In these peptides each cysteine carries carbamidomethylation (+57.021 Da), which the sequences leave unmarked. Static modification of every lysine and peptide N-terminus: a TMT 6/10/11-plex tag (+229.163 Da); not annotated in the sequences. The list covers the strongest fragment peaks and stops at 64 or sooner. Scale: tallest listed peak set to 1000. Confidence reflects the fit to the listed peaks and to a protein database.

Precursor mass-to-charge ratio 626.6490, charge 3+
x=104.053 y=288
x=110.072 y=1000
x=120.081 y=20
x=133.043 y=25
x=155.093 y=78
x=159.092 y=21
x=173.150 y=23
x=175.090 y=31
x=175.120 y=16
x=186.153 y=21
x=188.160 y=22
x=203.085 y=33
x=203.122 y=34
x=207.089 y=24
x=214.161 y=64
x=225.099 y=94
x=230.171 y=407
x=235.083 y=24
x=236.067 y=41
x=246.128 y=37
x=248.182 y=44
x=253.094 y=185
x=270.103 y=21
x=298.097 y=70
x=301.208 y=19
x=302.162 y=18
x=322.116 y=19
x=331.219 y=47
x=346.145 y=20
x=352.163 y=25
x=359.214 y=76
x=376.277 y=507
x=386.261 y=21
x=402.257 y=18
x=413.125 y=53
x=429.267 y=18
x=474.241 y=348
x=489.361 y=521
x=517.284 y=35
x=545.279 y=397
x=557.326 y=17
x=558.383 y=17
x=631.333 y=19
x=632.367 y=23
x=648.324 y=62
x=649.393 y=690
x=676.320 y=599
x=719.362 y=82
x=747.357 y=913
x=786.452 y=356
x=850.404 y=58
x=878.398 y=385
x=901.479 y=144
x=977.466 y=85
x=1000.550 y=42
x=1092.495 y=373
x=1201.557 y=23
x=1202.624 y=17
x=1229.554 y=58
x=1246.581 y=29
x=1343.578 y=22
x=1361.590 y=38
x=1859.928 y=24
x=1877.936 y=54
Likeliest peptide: EDAMAMVDHCLK
Confidence: very high
Mods: only the fixed ones; Chemical formula: C73[13C]8H134N18[15N]2O24S3; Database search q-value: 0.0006; Protein's organism: Homo sapiens; Precursor neutral mass: 1876.925 Da; Order not shown by the fragments: none
Explained peaks: 104.05 (Imm-M), 110.07 (Imm-H), 133.04 (Imm-C(cam)), 175.09 (internal AM-CO), 203.09 (internal AM), 225.10 (internal DH-CO), 230.17 (whole tag), 253.09 (internal DH), 270.10 (internal HC-CO), 298.10 (internal HC), 331.22 (a1), 346.15 (internal MVD), 352.16 (internal VDH), 359.21 (b1), 376.28 (y1), 413.13 (internal DHC), 474.24 (b2), 489.36 (y2), 517.28 (a3), 545.28 (b3), 632.37 (y3-NH3), 648.32 (a4), 649.39 (y3), 676.32 (b4), 719.36 (a5), 747.36 (b5), 786.45 (y4), 850.40 (a6), 878.40 (b6), 901.48 (y5), 977.47 (b7), 1000.55 (y6), 1092.50 (b8), 1201.56 (a9), 1202.62 (y8), 1229.55 (b9), 1877.94 (p)

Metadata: The sample comes from Homo sapiens. Recorded for this sample: strain: iPSC line with NKX2-1 GFP and SFTPC tdTomato reporters; material: iPSC-derived alveolar epithelial type 2 cells; genotype: doxycycline-inducible KRAS G12D in AAVS1; extract: whole proteome; tmt mix: doxycycline vs vehicle. Digestion enzyme: trypsin. Measurements were performed with Q Exactive HF-X as the instrument. Note that fragments of known charge are reported as if singly charged.